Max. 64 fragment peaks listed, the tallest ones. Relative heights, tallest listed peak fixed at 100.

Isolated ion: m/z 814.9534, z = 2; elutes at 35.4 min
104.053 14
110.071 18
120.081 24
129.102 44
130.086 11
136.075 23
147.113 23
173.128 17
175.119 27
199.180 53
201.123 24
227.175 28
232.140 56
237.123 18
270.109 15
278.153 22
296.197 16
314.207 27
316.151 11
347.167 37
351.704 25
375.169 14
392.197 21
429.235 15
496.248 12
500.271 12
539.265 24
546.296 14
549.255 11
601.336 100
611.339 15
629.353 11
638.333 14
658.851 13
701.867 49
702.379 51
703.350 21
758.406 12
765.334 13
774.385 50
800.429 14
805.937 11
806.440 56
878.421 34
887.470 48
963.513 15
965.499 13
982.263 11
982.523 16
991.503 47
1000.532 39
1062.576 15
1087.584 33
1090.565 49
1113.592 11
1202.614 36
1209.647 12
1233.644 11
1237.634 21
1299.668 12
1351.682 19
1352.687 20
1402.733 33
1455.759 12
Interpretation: LISLDSLLANNKN(deam)GR
Estimated confidence: 0.98
Modifications: deamidation on N13 | Calculated monoisotopic mass: 1627.8893 Da | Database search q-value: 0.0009 | Taxon: Akkermansia muciniphila | Observed mass: 1627.892 Da | Stretches of unproven order: N10-K12
Interpreted peaks:
y1+: 175.119
a2+: 199.180
b2+: 227.175
y2+: 232.140
b3-H2O+: 296.197
b3+: 314.207
SLD internal: 316.151
y3+: 347.167
ISLD internal: 429.235
b6-H2O+: 611.339
b6+: 629.353
y13++: 701.867
y6+: 703.350
y14++: 758.406
y7+: 774.385
precursor-NH3++: 806.440
y8+: 887.470
y10+: 1087.584
y11+: 1202.614
y13+: 1402.733

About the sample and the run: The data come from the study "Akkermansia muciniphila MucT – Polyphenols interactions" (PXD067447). The material is from Akkermansia muciniphila ATCC BAA-835. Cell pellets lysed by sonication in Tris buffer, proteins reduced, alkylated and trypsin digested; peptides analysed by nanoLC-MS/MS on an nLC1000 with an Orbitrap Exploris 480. Sample details: strain: MucT (ATCC BAA-835); material: cells; medium: basal medium; treatment: vehicle control; time: 21 h. Cleaved with trypsin. Instrument used: Orbitrap Exploris 480. Fragmentation used: HCD.